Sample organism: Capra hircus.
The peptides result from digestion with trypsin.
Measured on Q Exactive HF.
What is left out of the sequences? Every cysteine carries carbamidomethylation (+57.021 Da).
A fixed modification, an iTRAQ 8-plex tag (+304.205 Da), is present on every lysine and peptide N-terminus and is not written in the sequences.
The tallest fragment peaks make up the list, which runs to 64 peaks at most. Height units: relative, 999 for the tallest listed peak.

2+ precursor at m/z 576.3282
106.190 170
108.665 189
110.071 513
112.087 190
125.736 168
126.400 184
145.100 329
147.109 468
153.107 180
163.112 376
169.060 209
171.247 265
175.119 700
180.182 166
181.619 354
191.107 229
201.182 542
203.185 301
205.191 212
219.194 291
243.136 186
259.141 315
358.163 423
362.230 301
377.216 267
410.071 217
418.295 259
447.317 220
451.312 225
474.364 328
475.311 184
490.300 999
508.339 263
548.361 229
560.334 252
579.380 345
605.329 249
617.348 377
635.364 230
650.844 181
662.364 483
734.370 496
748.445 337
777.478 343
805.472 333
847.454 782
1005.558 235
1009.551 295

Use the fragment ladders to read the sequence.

With m/z 576.3282 and charge 2+, the precursor has a neutral mass of 1150.642 Da.

y series, reading in from the C-terminus, initial value water plus a proton (19.018):
y1 175.119: +156.101 = R
y3 377.216: +202.097 = tentatively A + M, or T + T, order unknown
y4 490.300: +113.084 = L/I
y5 605.329: +115.029 = D
y6 734.370: +129.041 = E
Gap between the last y ion and the whole peptide (MH+): 417.28 = L/I with the terminal +304.21

b fragments, read from the N-terminus, starting with one proton (1.007):
b1 418.295: +417.288 = L/I with the terminal +304.21
b3 662.364: +244.069 = tentatively D + E, or M(+15.99) + P, order unknown

From these steps alone: LEDL[gap 202.097]R. Leu and Ile weigh the same, so both are written L.

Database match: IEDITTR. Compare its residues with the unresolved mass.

Gap 202.097 -> TT (202.095)
Total: 1150.650 Da calculated, 1150.642 Da from the precursor.

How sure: good
Identified fragments: 175.119 [y1], 377.216 [y3], 490.300 [y4], 605.329 [y5], 734.370 [y6], 418.295 [b1], 662.364 [b3], 259.141 [y2-NH3], 358.163 [internal EDI], 112.087 [imm. R-NH3]